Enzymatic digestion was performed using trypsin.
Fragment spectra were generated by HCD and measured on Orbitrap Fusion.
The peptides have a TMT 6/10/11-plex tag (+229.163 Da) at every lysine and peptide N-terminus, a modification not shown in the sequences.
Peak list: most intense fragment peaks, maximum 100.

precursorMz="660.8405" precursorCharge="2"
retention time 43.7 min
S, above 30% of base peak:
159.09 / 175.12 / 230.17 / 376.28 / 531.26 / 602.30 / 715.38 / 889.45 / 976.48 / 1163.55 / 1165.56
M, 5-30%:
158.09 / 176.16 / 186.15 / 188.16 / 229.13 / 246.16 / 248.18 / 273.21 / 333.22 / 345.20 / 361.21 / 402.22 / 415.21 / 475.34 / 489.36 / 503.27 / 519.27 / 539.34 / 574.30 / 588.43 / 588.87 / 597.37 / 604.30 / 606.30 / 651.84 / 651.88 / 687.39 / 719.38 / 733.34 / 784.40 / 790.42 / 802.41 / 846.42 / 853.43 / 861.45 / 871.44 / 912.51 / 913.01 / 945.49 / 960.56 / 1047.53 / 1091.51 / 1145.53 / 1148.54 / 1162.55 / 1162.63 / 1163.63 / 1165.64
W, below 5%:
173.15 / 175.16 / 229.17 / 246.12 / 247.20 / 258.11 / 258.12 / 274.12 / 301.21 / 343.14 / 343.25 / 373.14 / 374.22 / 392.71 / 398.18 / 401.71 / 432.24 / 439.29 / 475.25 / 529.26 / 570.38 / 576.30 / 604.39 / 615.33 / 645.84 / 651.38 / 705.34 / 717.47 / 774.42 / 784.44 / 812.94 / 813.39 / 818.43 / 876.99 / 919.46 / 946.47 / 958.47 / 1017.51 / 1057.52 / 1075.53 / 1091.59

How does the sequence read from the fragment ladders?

With a charge of 2+, the precursor at m/z 660.8405 amounts to 1319.666 Da as a neutral molecule.

y ladder, read from the C-terminal end, beginning with water plus a proton (19.018):
y1 175.12: +156.10 = R
y2 246.16: +71.04 = A
y3 432.24: +186.08 = W
y4 519.27: +87.03 = S
y5 606.30: +87.03 = S
y6 719.38: +113.08 = L/I
y7 790.42: +71.04 = A
y8 919.46: +129.04 = E
y9 976.48: +57.02 = G
The whole peptide (MH+) lies 344.19 above the last y ion, matching D with the terminal +229.16

In the b series, reading runs from the N-terminus and begins at a proton (1.007):
b1 345.20: +344.19 = D with the terminal +229.16
b2 402.22: +57.02 = G
b3 531.26: +129.04 = E
b4 602.30: +71.04 = A
b5 715.38: +113.08 = L/I
b6 802.41: +87.03 = S
b7 889.45: +87.04 = S
b8 1075.53: +186.08 = W
MH+ minus water minus the last b ion: 227.13 = a gap that fits A + R, or L/I + N, or Q + V (order open)

Answer: the peptide is DGEALSSWAR, with calculated mass 1319.667 Da. The mass differences alone cannot distinguish L from I.

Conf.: very high
What each peak is: 158.09 (y1-17), 159.09 (imm. W), 175.12 (y1), 229.13 (y2-17), 230.17 (cleaved tag), 246.12 (internal-SW-28), 246.16 (y2), 258.11 (internal-GEA), 258.12 (internal-WA), 274.12 (internal-SW), 345.20 (b1), 374.22 (a2), 402.22 (b2), 415.21 (y3-17), 432.24 (y3), 503.27 (a3), 519.27 (y4), 531.26 (b3), 574.30 (a4), 602.30 (b4), 606.30 (y5), 651.84 (precursor-18(2+)), 687.39 (a5), 715.38 (b5), 719.38 (y6), 774.42 (a6), 784.40 (b6-18), 790.42 (y7), 802.41 (b6), 861.45 (a7), 871.44 (b7-18), 889.45 (b7), 919.46 (y8), 958.47 (y9-18), 976.48 (y9), 1047.53 (a8), 1057.52 (b8-18), 1075.53 (b8)